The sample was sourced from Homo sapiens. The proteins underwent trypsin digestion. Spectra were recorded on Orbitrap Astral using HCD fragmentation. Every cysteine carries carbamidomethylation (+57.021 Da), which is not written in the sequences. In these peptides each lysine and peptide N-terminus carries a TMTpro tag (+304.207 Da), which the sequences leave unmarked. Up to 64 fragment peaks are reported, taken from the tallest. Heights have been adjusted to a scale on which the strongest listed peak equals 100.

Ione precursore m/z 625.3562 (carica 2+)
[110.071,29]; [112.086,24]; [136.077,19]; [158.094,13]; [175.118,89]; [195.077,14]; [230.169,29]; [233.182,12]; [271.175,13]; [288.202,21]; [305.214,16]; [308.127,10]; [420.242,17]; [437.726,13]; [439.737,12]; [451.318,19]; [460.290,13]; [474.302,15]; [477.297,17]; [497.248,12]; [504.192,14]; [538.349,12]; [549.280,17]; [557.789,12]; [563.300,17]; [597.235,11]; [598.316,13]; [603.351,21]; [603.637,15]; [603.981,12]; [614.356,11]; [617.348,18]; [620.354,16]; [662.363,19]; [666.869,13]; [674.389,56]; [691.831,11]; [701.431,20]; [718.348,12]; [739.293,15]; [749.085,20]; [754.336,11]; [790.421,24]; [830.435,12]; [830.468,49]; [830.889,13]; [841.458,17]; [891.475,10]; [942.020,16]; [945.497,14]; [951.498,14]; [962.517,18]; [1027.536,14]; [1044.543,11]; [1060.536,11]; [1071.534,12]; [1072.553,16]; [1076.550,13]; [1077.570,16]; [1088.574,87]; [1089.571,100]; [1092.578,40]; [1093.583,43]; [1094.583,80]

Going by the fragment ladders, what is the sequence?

Precursor m/z = 625.3562, charge = 2+, neutral mass = 1248.698 Da.

y fragments, read from the C-terminus, starting with one water and one proton (19.018):
y1 175.118: +156.100 = R
y2 288.202: +113.084 = L/I
y4 460.290: +172.088 = a gap, perhaps A + T
y6 701.431: +241.141 = a gap, perhaps L/I + Q
y7 830.468: +129.037 = E
Interval from the last y ion to the full peptide (MH+): 419.24 = D with the terminal +304.21

b ions in order from the N-terminus, measured from a proton (1.007):
b1 420.242: +419.235 = D with the terminal +304.21
b2 549.280: +129.038 = E
b3 662.363: +113.083 = L/I
b4 790.421: +128.058 = Q
b5 891.475: +101.054 = T
b6 962.517: +71.042 = A
From the last b ion to the whole peptide (MH+ - H2O): 269.18 = a gap, perhaps L/I + R

The spectrum is assigned to DELQTALR, calculated mass 1248.700 Da. The steps do not tell L from I, so the letters chosen there are not shown by the ladders.

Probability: 99%
Peak annotations: imm. R-NH3 (112.086); y1-NH3 (158.094); y1 (175.118); y2-NH3 (271.175); y2 (288.202); tag ion (305.214); b1 (420.242); y4 (460.290); b2 (549.280); b3 (662.363); y6 (701.431); b4 (790.421); y7 (830.468); b5 (891.475); b6-NH3 (945.497); b6 (962.517)